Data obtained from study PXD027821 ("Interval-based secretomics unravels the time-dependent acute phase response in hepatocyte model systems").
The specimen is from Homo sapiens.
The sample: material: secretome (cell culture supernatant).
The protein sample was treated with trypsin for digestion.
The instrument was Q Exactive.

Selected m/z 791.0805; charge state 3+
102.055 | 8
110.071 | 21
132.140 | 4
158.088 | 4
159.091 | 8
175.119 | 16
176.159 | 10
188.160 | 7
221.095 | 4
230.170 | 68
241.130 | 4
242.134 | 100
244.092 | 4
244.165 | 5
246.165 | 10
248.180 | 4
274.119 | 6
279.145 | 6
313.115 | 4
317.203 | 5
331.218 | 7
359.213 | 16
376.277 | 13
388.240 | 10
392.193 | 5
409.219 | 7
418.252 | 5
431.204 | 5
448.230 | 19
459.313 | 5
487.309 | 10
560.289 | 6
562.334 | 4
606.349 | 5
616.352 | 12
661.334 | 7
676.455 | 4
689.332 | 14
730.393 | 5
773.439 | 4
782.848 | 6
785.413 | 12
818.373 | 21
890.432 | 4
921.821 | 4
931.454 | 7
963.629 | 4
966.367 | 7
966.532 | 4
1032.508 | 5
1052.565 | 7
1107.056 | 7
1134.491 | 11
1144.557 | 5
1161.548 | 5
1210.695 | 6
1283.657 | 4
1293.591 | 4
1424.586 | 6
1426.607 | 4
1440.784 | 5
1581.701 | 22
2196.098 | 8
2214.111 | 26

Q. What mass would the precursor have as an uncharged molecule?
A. Evaluating 3 × (m/z − 1.00728) gives 2370.220 Da.

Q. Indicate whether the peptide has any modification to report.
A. Yes. On the peptide: a TMT 6/10/11-plex tag on the N-terminus, carbamidomethylation on C10, a TMT 6/10/11-plex tag on K13 and a TMT 6/10/11-plex tag on K14.

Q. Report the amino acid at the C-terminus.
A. Lysine, i.e. K.

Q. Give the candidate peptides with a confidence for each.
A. [+229.1629]-ESNEELTESC[+57.0215]ETK[+229.1629]K[+229.1629] (99%)

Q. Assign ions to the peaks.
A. 102.055 = immonium E | 230.170 = whole tag | 331.218 = a1 | 359.213 = b1 | 376.277 = y1 | 418.252 = a2 | 560.289 = b3 | 562.334 = y5^2 | 661.334 = a4 | 689.332 = b4 | 785.413 = precursor-NH3^3 | 818.373 = b5 | 931.454 = b6 | 963.629 = y4 | 1032.508 = b7 | 1161.548 = b8 | 1210.695 = y6 | 1440.784 = y8

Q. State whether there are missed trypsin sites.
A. No cut occurred after K13, so the count is 1.

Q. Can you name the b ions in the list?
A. b1, b3, b4, b5, b6, b7 and b8.

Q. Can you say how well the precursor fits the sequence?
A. A theoretical m/z of 791.0804 puts the error at +0.2 ppm.

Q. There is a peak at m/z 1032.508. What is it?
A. m/z 1032.508: b7, the first 7 residues (ESNEELT), charge 1+.